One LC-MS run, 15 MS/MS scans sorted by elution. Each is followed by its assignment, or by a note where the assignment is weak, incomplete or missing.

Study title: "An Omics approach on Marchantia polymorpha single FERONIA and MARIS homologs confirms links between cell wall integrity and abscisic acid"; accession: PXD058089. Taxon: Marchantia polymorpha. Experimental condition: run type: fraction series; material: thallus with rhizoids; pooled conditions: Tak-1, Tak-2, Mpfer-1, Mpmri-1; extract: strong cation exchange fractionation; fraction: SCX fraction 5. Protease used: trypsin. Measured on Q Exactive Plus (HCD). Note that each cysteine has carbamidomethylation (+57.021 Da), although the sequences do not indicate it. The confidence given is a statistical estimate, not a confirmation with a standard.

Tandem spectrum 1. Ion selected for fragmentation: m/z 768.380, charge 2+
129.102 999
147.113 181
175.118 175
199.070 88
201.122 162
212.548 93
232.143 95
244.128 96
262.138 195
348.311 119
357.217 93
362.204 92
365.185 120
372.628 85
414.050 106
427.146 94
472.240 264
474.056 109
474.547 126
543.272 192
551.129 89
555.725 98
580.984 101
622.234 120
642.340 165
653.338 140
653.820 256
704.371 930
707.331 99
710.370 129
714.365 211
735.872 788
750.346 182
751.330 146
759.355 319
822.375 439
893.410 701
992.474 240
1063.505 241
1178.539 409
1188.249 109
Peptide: DLKDAVAGGNTQSMK as its M+1 isotope, 0.99
Formula: C62H107N19O24S
Monoisotopic mass: 1533.7457 Da
Explained intensity: 53%
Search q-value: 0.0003
Protein's organism: Marchantia polymorpha
Observed mass: 1534.745 Da (M+1 peak)
Residues whose order the peaks leave open: G8-Q12, S13-M14
Assignments: 147.113 = y1; 365.185 = y3; 822.375 = y8; 893.410 = y9; 992.474 = y10; 1063.505 = y11; 1178.539 = y12; 653.820 = y13(2+); 710.370 = y14(2+); 357.217 = b3; 472.240 = b4; 543.272 = b5; 642.340 = b6; 129.102 = y1-18; 201.122 = a2; 759.355 = prec-17(2+); 244.128 = internal KD

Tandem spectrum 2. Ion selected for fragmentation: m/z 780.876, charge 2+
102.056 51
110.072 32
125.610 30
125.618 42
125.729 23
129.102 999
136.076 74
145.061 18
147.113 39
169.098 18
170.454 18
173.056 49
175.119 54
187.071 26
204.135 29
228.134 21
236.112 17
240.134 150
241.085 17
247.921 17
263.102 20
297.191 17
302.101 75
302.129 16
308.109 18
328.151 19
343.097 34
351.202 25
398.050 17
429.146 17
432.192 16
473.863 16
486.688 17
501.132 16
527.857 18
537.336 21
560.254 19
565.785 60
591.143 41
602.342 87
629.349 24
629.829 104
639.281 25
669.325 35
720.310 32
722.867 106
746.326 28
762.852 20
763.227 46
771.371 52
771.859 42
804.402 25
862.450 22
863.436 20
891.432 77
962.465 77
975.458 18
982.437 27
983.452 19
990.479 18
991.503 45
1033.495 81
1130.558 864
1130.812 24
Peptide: DGEKPAASSDQWLR as its M+1 isotope, 0.99
Formula: C66H102N20O24
Monoisotopic mass: 1558.7376 Da
Explained intensity: 50%
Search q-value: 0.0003
Observed mass: 1559.737 Da (M+1 peak)
Residues whose order the peaks leave open: S9-D10, Q11-L13
Assignments: 175.119 = y1; 602.342 = y4; 804.402 = y6; 891.432 = y7; 962.465 = y8; 1033.495 = y9; 1130.558 = y10; 565.785 = y10(2+); 629.829 = y11(2+); 722.867 = y13(2+); 173.056 = b2; 302.101 = b3; 669.325 = b7; 145.061 = a2; 771.371 = prec-18(2+); 771.859 = prec-17(2+); 169.098 = internal PA; 187.071 = internal GE; 240.134 = internal PAA; 297.191 = internal KPA; 102.056 = E immonium

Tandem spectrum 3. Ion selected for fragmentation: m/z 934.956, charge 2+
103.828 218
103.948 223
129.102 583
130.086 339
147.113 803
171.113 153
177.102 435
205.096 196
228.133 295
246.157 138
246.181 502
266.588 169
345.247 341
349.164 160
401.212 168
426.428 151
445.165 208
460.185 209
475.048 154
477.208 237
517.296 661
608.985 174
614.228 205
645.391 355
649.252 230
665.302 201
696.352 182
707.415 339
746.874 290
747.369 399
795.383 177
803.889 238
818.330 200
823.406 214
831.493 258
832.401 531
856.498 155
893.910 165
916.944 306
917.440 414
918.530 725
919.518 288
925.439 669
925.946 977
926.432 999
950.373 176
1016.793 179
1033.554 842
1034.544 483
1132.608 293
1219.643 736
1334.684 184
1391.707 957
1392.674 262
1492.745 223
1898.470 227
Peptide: GFGNTGDSVDSSVKGDVVK as its M+1 isotope, 0.99
Formula: C78H126N22O31
Monoisotopic mass: 1866.8959 Da
Explained intensity: 67%
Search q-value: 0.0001
Protein's organism: Marchantia polymorpha
Observed mass: 1867.897 Da (M+1 peak)
Residues whose order the peaks leave open: G1-F2, S12-V13, G15-D16
Assignments: 147.113 = y1; 246.181 = y2; 345.247 = y3; 517.296 = y5; 645.391 = y6; 831.493 = y8; 918.530 = y9; 1033.554 = y10; 1132.608 = y11; 1219.643 = y12; 1334.684 = y13; 1391.707 = y14; 696.352 = y14(2+); 1492.745 = y15; 746.874 = y15(2+); 803.889 = y16(2+); 832.401 = y17(2+); 205.096 = b2; 477.208 = b5; 649.252 = b7; 950.373 = b10; 129.102 = y1-18; 130.086 = y1-17; 795.383 = y16-17(2+); 823.406 = y17-18(2+); 460.185 = b5-17; 818.330 = b9-17; 177.102 = a2; 925.439 = prec-18(2+); 925.946 = prec-17(2+); 747.369 = y15(2+)+i

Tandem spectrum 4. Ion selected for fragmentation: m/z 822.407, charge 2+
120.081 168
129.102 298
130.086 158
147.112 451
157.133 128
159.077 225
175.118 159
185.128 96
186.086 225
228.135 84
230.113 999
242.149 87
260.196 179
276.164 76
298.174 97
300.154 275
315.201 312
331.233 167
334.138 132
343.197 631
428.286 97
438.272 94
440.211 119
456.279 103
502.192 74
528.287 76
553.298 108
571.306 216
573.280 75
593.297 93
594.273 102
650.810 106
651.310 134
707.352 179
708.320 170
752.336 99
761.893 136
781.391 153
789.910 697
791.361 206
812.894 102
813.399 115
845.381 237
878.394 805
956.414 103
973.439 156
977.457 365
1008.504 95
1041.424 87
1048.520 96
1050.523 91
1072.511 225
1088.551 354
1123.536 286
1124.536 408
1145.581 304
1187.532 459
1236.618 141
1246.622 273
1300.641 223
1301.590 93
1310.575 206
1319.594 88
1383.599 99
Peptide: TGALLDVQHDM[Oxidation]DALK as its M+1 isotope, 0.99
Formula: C69H115N19O25S
Monoisotopic mass: 1641.8032 Da
Explained intensity: 65%
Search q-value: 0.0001
Observed mass: 1642.799 Da (M+1 peak)
Residues whose order the peaks leave open: T1-G2, M11-D12
Assignments: 147.112 = y1; 260.196 = y2; 331.233 = y3; 593.297 = y5; 708.320 = y6; 845.381 = y7; 973.439 = y8; 1072.511 = y9; 1187.532 = y10; 594.273 = y10(2+); 650.810 = y11(2+); 707.352 = y12(2+); 159.077 = b2; 230.113 = b3; 343.197 = b4; 456.279 = b5; 571.306 = b6; 1050.523 = b10; 1383.599 = b13; 129.102 = y1-18; 130.086 = y1-17; 956.414 = y8-17; 1008.504 = y9-64; 1123.536 = y10-64; 1236.618 = y11-64; 438.272 = b5-18; 553.298 = b6-18; 315.201 = a4; 428.286 = a5; 789.910 = prec-64(2+); 812.894 = prec-18(2+); 813.399 = prec-17(2+); 157.133 = internal AL-28; 185.128 = internal AL; 228.135 = internal VQ; 242.149 = internal GAL; 300.154 = internal DAL; 651.310 = y11(2+)+i; 1124.536 = y10-64+i

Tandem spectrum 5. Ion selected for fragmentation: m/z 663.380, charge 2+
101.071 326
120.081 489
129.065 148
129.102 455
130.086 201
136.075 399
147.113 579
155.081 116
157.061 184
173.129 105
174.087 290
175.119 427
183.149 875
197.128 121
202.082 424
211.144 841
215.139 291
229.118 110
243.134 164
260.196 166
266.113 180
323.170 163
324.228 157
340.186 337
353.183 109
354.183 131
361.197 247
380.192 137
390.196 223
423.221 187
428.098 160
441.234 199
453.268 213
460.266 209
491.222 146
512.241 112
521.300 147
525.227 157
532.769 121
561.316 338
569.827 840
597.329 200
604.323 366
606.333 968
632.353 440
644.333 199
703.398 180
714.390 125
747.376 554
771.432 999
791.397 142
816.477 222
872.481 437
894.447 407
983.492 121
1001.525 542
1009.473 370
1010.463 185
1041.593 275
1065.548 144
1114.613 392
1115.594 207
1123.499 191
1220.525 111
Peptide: LPLETPNGSGVIK as its M+1 isotope, 0.99
Formula: C59H101N15O19
Monoisotopic mass: 1323.7398 Da
Explained intensity: 43%
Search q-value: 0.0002
Observed mass: 1324.745 Da (M+1 peak)
Residues whose order the peaks leave open: P6-V11
Assignments: 147.113 = y1; 260.196 = y2; 771.432 = y8; 872.481 = y9; 1001.525 = y10; 1114.613 = y11; 606.333 = y12(2+); 211.144 = b2; 324.228 = b3; 453.268 = b4; 1065.548 = b11; 129.102 = y1-18; 130.086 = y1-17; 597.329 = y12-18(2+); 183.149 = a2; 202.082 = internal GSG; 340.186 = internal PLE; 441.234 = internal PLET

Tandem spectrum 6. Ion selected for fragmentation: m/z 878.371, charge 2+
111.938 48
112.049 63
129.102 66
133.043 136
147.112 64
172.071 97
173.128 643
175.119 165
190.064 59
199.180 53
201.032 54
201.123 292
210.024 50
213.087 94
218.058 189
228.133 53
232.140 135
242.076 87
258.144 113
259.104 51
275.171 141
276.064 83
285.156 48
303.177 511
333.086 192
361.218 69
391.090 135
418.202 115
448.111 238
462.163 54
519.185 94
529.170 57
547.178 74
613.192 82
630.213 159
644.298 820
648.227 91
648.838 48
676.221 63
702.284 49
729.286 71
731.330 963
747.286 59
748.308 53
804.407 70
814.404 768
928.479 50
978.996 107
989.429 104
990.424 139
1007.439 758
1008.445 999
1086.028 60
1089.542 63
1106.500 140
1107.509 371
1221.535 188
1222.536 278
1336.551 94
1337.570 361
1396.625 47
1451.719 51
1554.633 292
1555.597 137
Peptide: SLGCDDVEFSPEDAGR as its M+2 isotope, 0.99
Formula: C71H108N20O30S
Monoisotopic mass: 1752.7261 Da
Explained intensity: 68%
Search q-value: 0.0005
Protein's organism: Marchantia polymorpha
Observed mass: 1754.727 Da (M+2 peak)
Residues whose order the peaks leave open: S1-L2, C4-D5, E8-F9, P11-E12
Assignments: 175.119 = y1; 232.140 = y2; 303.177 = y3; 418.202 = y4; 644.298 = y6; 731.330 = y7; 1007.439 = y9; 1106.500 = y10; 1221.535 = y11; 201.123 = b2; 258.144 = b3; 648.227 = b6; 989.429 = y9-18; 630.213 = b6-18; 729.286 = b7-18; 173.128 = a2; 190.064 = internal GC-28; 218.058 = internal GC; 276.064 = internal CD; 333.086 = internal GCD; 391.090 = internal CDD; 448.111 = internal GCDD; 133.043 = C(cam) immonium; 990.424 = y9-18+i; 1008.445 = y9+i; 1107.509 = y10+i; 1222.536 = y11+i

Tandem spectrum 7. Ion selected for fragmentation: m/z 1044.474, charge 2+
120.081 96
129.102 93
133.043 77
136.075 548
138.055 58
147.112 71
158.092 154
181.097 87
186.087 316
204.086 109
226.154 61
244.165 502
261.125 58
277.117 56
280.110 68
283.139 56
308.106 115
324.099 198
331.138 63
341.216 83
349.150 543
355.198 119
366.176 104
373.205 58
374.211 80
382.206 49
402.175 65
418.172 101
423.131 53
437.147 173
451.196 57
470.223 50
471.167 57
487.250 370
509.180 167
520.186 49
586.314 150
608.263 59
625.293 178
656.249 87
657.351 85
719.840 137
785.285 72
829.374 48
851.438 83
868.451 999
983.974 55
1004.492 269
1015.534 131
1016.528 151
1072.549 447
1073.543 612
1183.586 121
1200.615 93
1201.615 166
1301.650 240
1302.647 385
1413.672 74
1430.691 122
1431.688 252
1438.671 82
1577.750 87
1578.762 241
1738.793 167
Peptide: NAYCFETQGFPNAVNEPK as its M+2 isotope, 0.99
Formula: C92H132N24O30S
Monoisotopic mass: 2084.9262 Da
Explained intensity: 82%
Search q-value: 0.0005
Observed mass: 2086.933 Da (M+2 peak)
Residues whose order the peaks leave open: N1-A2, P11-N12
Assignments: 147.112 = y1; 244.165 = y2; 373.205 = y3; 487.250 = y4; 586.314 = y5; 657.351 = y6; 868.451 = y8; 1015.534 = y9; 1072.549 = y10; 1200.615 = y11; 1301.650 = y12; 1430.691 = y13; 1577.750 = y14; 186.087 = b2; 349.150 = b3; 509.180 = b4; 656.249 = b5; 785.285 = b6; 129.102 = y1-18; 226.154 = y2-18; 355.198 = y3-18; 470.223 = y4-17; 851.438 = y8-17; 1183.586 = y11-17; 1413.672 = y13-17; 331.138 = b3-18; 158.092 = a2; 277.117 = internal FE; 280.110 = internal CF-28; 283.139 = internal PNA; 308.106 = internal CF; 324.099 = internal YC; 382.206 = internal PNAV; 437.147 = internal CFE; 471.167 = internal YCF; 625.293 = internal PNAVNE; 120.081 = F immonium; 133.043 = C(cam) immonium; 136.075 = Y immonium; 1073.543 = y10+i; 1201.615 = y11+i; 1302.647 = y12+i; 1431.688 = y13+i; 1578.762 = y14+i

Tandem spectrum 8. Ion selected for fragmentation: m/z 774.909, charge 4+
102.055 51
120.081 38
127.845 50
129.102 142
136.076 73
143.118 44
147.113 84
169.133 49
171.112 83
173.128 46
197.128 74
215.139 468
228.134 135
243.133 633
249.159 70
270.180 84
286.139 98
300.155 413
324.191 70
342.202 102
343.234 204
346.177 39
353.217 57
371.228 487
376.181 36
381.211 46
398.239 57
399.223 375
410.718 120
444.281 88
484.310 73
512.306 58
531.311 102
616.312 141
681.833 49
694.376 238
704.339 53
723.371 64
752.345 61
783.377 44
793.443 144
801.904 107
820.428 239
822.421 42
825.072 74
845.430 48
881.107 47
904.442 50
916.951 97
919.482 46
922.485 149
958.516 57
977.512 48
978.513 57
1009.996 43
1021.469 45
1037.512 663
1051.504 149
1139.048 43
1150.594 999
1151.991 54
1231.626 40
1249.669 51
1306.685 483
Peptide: EIVLPAPVEESVTEPEAEKEVPPSPTHGK as its M+1 isotope, 0.90
Formula: C137H219N33O48
Monoisotopic mass: 3094.5710 Da
Explained intensity: 29%
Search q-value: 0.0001
Protein's organism: Marchantia polymorpha
Observed mass: 3095.607 Da (M+1 peak)
Residues whose order the peaks leave open: E1-I2, P5-A6, P7-V8, S11-V12, T13-E14, P15-E20, P23-G28
Assignments: 147.113 = y1; 723.371 = y7; 820.428 = y8; 410.718 = y8(2+); 919.482 = y9; 801.904 = y15(2+); 916.951 = y17(2+); 1009.996 = y19(2+); 1139.048 = y21(2+); 825.072 = y23(3+); 881.107 = y25(3+); 243.133 = b2; 342.202 = b3; 129.102 = y1-18; 324.191 = b3-18; 102.055 = a1; 215.139 = a2; 286.139 = internal SPT; 381.211 = internal VPPS

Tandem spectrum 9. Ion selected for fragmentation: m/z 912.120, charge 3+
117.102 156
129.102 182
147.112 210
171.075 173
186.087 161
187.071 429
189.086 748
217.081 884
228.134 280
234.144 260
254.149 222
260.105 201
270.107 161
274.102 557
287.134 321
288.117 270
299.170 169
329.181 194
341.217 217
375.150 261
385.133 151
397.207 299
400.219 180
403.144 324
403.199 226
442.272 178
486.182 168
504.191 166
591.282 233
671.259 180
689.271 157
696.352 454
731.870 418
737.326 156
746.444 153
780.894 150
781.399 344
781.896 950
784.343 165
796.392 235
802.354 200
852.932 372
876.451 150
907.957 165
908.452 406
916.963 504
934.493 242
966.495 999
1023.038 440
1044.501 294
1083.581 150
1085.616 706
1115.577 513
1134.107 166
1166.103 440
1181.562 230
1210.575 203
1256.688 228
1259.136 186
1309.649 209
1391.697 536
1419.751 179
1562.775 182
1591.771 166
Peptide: SEGETGQIVQIEAPIHSSNVM[Oxidation]LYSK as its M+1 isotope, 0.99
Formula: C117H189N31O42S
Monoisotopic mass: 2732.3327 Da
Explained intensity: 74%
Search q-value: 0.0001
Observed mass: 2733.338 Da (M+1 peak)
Residues whose order the peaks leave open: S1-E2, G6-Q7, P14-I15, S17-L22
Assignments: 147.112 = y1; 234.144 = y2; 397.207 = y3; 1044.501 = y9; 1181.562 = y10; 591.282 = y10(2+); 1391.697 = y12; 696.352 = y12(2+); 731.870 = y13(2+); 1591.771 = y14; 796.392 = y14(2+); 852.932 = y15(2+); 916.963 = y16(2+); 966.495 = y17(2+); 1023.038 = y18(2+); 1115.577 = y20(2+); 1166.103 = y21(2+); 1259.136 = y23(2+); 217.081 = b2; 274.102 = b3; 403.144 = b4; 504.191 = b5; 689.271 = b7; 802.354 = b8; 129.102 = y1-18; 907.957 = y16-18(2+); 908.452 = y16-17(2+); 934.493 = y17-64(2+); 1083.581 = y20-64(2+); 1134.107 = y21-64(2+); 385.133 = b4-18; 486.182 = b5-18; 671.259 = b7-18; 784.343 = b8-18; 189.086 = a2; 375.150 = a4; 186.087 = internal GQ; 187.071 = internal EG; 228.134 = internal VQ; 270.107 = internal GET-18; 287.134 = internal TGQ; 288.117 = internal GET; 299.170 = internal GQI; 341.217 = internal QIV; 400.219 = internal TGQI

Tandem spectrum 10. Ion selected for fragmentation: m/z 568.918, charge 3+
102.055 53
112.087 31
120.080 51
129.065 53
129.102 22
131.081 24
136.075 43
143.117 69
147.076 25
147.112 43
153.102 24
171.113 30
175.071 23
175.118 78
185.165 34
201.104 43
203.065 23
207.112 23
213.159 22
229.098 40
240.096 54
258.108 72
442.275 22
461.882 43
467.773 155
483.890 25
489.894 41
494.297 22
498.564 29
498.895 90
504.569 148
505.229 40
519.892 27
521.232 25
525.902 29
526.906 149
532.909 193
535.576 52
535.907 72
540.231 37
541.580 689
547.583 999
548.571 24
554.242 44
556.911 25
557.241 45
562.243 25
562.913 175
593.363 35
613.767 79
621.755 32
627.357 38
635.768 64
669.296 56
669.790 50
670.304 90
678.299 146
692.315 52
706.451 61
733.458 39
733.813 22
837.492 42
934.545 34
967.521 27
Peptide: no reliable match
Observed mass: 1703.732 Da

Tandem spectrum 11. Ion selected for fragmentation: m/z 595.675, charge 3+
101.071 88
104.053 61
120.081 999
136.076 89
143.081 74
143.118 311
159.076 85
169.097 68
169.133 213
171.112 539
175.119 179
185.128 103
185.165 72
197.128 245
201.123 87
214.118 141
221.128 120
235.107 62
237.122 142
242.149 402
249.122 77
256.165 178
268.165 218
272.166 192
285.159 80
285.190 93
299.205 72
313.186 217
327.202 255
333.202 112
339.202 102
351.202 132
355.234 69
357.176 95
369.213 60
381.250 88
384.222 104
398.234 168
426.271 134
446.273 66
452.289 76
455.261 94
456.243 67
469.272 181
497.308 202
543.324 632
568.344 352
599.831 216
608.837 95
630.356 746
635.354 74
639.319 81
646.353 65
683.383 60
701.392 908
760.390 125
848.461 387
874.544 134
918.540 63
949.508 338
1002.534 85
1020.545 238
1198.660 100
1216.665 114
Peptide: VAAALAAPVATFASPTAVR as its M+1 isotope, 0.99
Formula: C81H134N22O23
Monoisotopic mass: 1782.9992 Da
Explained intensity: 82%
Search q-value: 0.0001
Observed mass: 1784.003 Da (M+1 peak)
Residues whose order the peaks leave open: V1-A2, P8-V9, T16-V18
Assignments: 175.119 = y1; 446.273 = y4; 543.324 = y5; 272.166 = y5(2+); 630.356 = y6; 701.392 = y7; 351.202 = y7(2+); 848.461 = y8; 949.508 = y9; 1020.545 = y10; 1216.665 = y12; 608.837 = y12(2+); 171.112 = b2; 242.149 = b3; 313.186 = b4; 426.271 = b5; 497.308 = b6; 568.344 = b7; 683.383 = y7-18; 1002.534 = y10-18; 1198.660 = y12-18; 599.831 = y12-18(2+); 635.354 = y13-18(2+); 918.540 = b11-18; 143.118 = a2; 285.190 = a4; 143.081 = internal AA; 159.076 = internal AS; 169.097 = internal AP; 169.133 = internal PV-28; 185.128 = internal AL; 197.128 = internal PV; 214.118 = internal AAA; 221.128 = internal TF-28; 249.122 = internal TF; 256.165 = internal AAL; 268.165 = internal APV; 327.202 = internal AAAL; 339.202 = internal AAPV; 357.176 = internal ASPT; 369.213 = internal PVAT; 120.081 = F immonium

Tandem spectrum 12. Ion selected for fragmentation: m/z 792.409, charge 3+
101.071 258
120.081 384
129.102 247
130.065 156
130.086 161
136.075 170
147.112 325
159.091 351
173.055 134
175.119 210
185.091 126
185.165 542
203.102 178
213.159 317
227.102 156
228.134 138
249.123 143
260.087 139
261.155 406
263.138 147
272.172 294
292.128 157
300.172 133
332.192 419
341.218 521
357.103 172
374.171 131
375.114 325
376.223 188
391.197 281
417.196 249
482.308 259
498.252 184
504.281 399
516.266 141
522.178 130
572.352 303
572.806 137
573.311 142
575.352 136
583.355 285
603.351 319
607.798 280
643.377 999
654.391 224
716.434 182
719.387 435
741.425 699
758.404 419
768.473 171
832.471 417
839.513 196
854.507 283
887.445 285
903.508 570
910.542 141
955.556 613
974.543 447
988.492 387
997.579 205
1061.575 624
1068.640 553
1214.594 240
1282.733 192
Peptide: LVQYVLWSNGPETEDPTLANK as its M+1 isotope, 0.80 / LVQYVLWSN[Deamidated]GPETEDPTLANK, 0.10
Deamidation and a 13C precursor both add about 1 Da.
Observed mass: 2374.205 Da (M+1 peak)
Assignments, assuming the first: 147.112 = y1; 261.155 = y2; 332.192 = y3; 643.377 = y6; 758.404 = y7; 887.445 = y8; 988.492 = y9; 1214.594 = y11; 607.798 = y11(2+); 213.159 = b2; 341.218 = b3; 504.281 = b4; 603.351 = b5; 716.434 = b6; 129.102 = y1-18; 130.086 = y1-17; 185.165 = a2; 575.352 = a5; 376.223 = internal YVL; 391.197 = internal VQY; 101.071 = Q immonium; 136.075 = Y immonium; 159.091 = W immonium

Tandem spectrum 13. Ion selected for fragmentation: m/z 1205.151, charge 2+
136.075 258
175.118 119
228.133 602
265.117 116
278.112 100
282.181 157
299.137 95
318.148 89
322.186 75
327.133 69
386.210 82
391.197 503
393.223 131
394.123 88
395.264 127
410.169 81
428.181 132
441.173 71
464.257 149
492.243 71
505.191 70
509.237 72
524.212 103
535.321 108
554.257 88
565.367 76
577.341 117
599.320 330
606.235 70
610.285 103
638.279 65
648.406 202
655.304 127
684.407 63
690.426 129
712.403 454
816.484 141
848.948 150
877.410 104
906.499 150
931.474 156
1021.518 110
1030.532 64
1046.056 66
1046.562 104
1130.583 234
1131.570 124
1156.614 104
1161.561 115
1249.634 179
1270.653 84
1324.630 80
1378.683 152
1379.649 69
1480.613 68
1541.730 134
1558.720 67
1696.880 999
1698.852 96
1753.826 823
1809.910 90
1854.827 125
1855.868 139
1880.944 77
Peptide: GLM[Oxidation]PLAIPLSENPQDGSVTALLR as its M+1 isotope, 0.85
Formula: C105H178N28O34S
Monoisotopic mass: 2407.2781 Da
Explained intensity: 33%
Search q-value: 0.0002
Observed mass: 2408.287 Da (M+1 peak)
Residues whose order the peaks leave open: G1-M3, P4-A6, P8-E11, P13-D15, G16-L22
Assignments: 175.118 = y1; 816.484 = y8; 1156.614 = y11; 1270.653 = y12; 1696.880 = y16; 848.948 = y16(2+); 1046.056 = y20(2+); 318.148 = b3; 599.320 = b6; 712.403 = b7; 535.321 = b6-64; 648.406 = b7-64; 684.407 = a7; 282.181 = internal PLA; 395.264 = internal PLAI; 1046.562 = y20(2+)+i

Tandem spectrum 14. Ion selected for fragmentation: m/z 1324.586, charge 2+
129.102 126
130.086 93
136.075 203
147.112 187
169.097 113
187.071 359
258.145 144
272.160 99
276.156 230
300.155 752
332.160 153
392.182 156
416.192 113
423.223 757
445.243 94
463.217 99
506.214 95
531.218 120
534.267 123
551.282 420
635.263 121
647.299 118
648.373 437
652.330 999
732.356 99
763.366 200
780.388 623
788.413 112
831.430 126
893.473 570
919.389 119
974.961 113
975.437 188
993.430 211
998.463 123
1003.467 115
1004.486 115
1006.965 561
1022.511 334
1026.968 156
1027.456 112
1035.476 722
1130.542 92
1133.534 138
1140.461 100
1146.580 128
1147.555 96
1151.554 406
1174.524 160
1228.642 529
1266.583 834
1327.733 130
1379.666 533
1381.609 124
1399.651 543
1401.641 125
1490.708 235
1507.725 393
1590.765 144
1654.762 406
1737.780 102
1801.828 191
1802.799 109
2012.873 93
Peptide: DALYDGPNFM[Oxidation]QLDEELQTQFEK as its M+1 isotope, 0.90
Formula: C116H171N27O42S
Monoisotopic mass: 2646.1796 Da
Explained intensity: 73%
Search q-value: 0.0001
Protein's organism: Marchantia polymorpha
Observed mass: 2647.157 Da (M+1 peak)
Residues whose order the peaks leave open: D1-A2, P7-N8
Assignments: 147.112 = y1; 276.156 = y2; 423.223 = y3; 551.282 = y4; 652.330 = y5; 780.388 = y6; 893.473 = y7; 1022.511 = y8; 1151.554 = y9; 1266.583 = y10; 1379.666 = y11; 1507.725 = y12; 1654.762 = y13; 1801.828 = y14; 1006.965 = y16(2+); 1035.476 = y17(2+); 1174.524 = y19(2+); 187.071 = b2; 300.155 = b3; 463.217 = b4; 635.263 = b6; 993.430 = b9; 1140.461 = b10; 1381.609 = b12; 129.102 = y1-18; 130.086 = y1-17; 258.145 = y2-18; 763.366 = y6-17; 1490.708 = y12-17; 1590.765 = y13-64; 974.961 = y16-64(2+); 1026.968 = y17-17(2+); 272.160 = a3; 392.182 = internal LYD; 416.192 = internal GPNF; 136.075 = Y immonium

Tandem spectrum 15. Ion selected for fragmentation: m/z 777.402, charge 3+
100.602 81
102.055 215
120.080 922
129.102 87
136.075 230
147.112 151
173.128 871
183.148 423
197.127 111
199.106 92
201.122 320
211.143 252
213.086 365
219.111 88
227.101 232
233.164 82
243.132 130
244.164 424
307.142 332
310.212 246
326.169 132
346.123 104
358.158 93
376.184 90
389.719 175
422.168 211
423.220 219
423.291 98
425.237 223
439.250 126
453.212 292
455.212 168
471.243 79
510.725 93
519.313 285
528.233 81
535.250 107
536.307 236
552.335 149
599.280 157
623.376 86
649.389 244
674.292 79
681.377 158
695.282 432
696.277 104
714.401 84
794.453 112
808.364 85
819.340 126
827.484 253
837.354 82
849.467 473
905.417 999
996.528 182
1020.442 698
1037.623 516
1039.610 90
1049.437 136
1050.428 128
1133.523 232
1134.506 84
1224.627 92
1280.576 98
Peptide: SIPEPVLLEAFIDPICIDCK as its M+1 isotope, 0.99
Formula: C105H169N23O32S2
Monoisotopic mass: 2328.1745 Da
Explained intensity: 66%
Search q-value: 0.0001
Observed mass: 2329.184 Da (M+1 peak)
Residues whose order the peaks leave open: S1-I2, P3-F11
Assignments: 147.112 = y1; 307.142 = y2; 422.168 = y3; 535.250 = y4; 695.282 = y5; 808.364 = y6; 905.417 = y7; 453.212 = y7(2+); 1020.442 = y8; 510.725 = y8(2+); 1133.523 = y9; 201.122 = b2; 129.102 = y1-18; 173.128 = a2; 183.148 = internal IP-28; 197.127 = internal PV; 199.106 = internal PE-28; 211.143 = internal IP; 213.086 = internal DP; 219.111 = internal AF; 227.101 = internal PE; 243.132 = internal LE; 310.212 = internal PVL; 326.169 = internal EPV; 376.184 = internal FID; 423.220 = internal PEPV; 423.291 = internal PVLL; 439.250 = internal EPVL; 536.307 = internal PEPVL; 552.335 = internal PVLLE; 599.280 = internal PICID; 623.376 = internal PVLLEA; 649.389 = internal PEPVLL; 102.055 = E immonium; 120.080 = F immonium